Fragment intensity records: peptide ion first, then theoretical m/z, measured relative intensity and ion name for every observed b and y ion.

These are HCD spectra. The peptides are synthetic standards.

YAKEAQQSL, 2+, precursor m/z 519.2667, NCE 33
- 132.10 89 (y1)
- 219.13 100 (y2)
- 235.11 45 (b2)
- 563.28 16 (b5)
- 691.34 34 (b6)

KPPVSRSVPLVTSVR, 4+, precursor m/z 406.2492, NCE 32
- 175.12 17 (y1)
- 181.11 1 (y3++)
- 226.15 8 (b2)
- 231.64 4 (y4++)
- 251.49 1 (b7+++)
- 274.19 8 (y2)
- 281.17 1 (y5++)
- 323.21 1 (b3)
- 361.22 33 (y3)
- 376.72 4 (b7++)
- 426.26 62 (b8++)
- 462.27 100 (y4)
- 466.28 2 (y13+++)
- 474.78 19 (b9++)
- 531.33 39 (b10++)
- 561.34 22 (y5)
- 580.86 4 (b11++)
- 674.42 1 (y6)
- 724.44 3 (b14++)
- 851.51 3 (b8)
- 1061.65 1 (b10)

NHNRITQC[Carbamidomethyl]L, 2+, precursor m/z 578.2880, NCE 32
- 132.10 8 (y1)
- 252.11 70 (b2)
- 261.63 8 (b4++)
- 292.13 84 (y2)
- 318.17 5 (b5++)
- 366.15 4 (b3)
- 368.70 15 (b6++)
- 420.19 8 (y3)
- 432.73 38 (b7++)
- 512.74 37 (b8++)
- 521.27 41 (y8++)
- 522.25 34 (b4)
- 635.34 22 (b5)
- 736.38 24 (b6)
- 790.42 19 (y6)
- 864.44 59 (b7)
- 904.47 100 (y7)
- 1024.47 5 (b8)
- 1041.53 4 (y8)

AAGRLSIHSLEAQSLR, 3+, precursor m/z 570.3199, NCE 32
- 143.08 6 (b2)
- 175.12 28 (y1)
- 200.10 2 (b3)
- 288.20 3 (y2)
- 356.20 4 (b4)
- 375.24 12 (y3)
- 403.74 86 (b8++)
- 447.25 99 (b9++)
- 469.29 3 (b5)
- 503.29 18 (y4)
- 503.79 18 (b10++)
- 520.78 31 (y9++)
- 556.32 17 (b6)
- 568.31 39 (b11++)
- 574.33 71 (y5)
- 603.83 13 (b12++)
- 667.86 6 (b13++)
- 669.40 96 (b7)
- 677.38 4 (y12++)
- 703.37 87 (y6)
- 711.38 5 (b14++)
- 755.43 1 (y13++)
- 767.92 1 (b15++)
- 783.94 8 (y14++)
- 806.46 15 (b8)
- 816.46 62 (y7)
- 819.46 8 (y15++)
- 893.50 3 (b9)
- 903.49 100 (y8)
- 1040.55 7 (y9)

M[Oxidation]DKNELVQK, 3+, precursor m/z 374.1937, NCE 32
- 147.11 49 (y1)
- 187.62 3 (y3++)
- 263.07 3 (b2)
- 275.17 32 (y2)
- 374.24 100 (y3)
- 487.32 4 (y4)
- 505.21 3 (b4)
- 616.37 2 (y5)
- 634.25 8 (b5)

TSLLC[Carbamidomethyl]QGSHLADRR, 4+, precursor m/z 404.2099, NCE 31
- 166.11 9 (y2++)
- 175.12 22 (y1)
- 189.09 16 (b2)
- 256.48 2 (y6+++)
- 259.15 1 (y4++)
- 302.17 4 (b3)
- 304.50 1 (y8+++)
- 315.69 3 (y5++)
- 331.22 25 (y2)
- 384.22 6 (y6++)
- 400.53 10 (y10+++)
- 415.26 2 (b4)
- 427.73 8 (y7++)
- 438.22 5 (y11+++)
- 446.25 1 (y3)
- 456.24 41 (y8++)
- 475.92 1 (y12+++)
- 517.28 2 (y4)
- 520.27 38 (y9++)
- 549.27 8 (b10++)
- 600.29 100 (y10++)
- 656.83 49 (y11++)
- 984.46 1 (b9)

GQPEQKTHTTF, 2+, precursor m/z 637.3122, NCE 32
- 166.09 5 (y1)
- 186.09 44 (b2)
- 267.13 9 (y2)
- 453.73 4 (b8++)
- 496.25 4 (y8++)
- 505.24 9 (y4)
- 544.77 100 (y9++)
- 606.29 9 (y5)
- 734.38 7 (y6)
- 862.44 16 (y7)
- 906.44 4 (b8)
- 991.48 12 (y8)
- 1088.54 83 (y9)

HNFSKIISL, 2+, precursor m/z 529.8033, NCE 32
- 110.07 100 (immonium H)
- 132.10 42 (y1)
- 219.13 55 (y2)
- 252.11 48 (b2)
- 364.20 32 (b6++)
- 399.18 12 (b3)
- 420.74 20 (b7++)
- 486.21 17 (b4)
- 614.30 41 (b5)
- 727.39 24 (b6)
- 840.47 12 (b7)
- 921.54 9 (y8)

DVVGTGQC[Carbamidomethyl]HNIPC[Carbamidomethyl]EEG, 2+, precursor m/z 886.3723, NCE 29
- 215.10 24 (b2)
- 314.17 5 (b3)
- 334.12 2 (y3)
- 371.19 2 (b4)
- 494.16 9 (y4)
- 591.21 100 (y5)
- 817.35 2 (b8)
- 954.41 3 (b9)
- 1068.45 26 (b10)
- 1115.42 3 (y9)
- 1181.54 55 (b11)
- 1300.50 4 (y11)
- 1458.57 3 (y13)

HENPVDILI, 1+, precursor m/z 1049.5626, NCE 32
- 267.11 41 (b2)
- 381.15 73 (b3)
- 478.20 8 (b4)
- 577.27 33 (b5)
- 669.42 12 (y6)
- 692.30 100 (b6)
- 805.38 83 (b7)
- 918.47 49 (b8)

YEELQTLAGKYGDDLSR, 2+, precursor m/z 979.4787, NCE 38
- 175.12 36 (y1)
- 262.15 11 (y2)
- 293.11 100 (b2)
- 375.24 67 (y3)
- 422.16 66 (b3)
- 490.26 52 (y4)
- 535.24 7 (b4)
- 605.29 6 (y5)
- 662.31 18 (y6)
- 825.37 33 (y7)
- 953.47 12 (y8)
- 1010.49 51 (y9)
- 1081.53 58 (y10)
- 1194.61 28 (y11)
- 1295.66 33 (y12)
- 1296.65 19 (b11)
- 1423.72 9 (y13)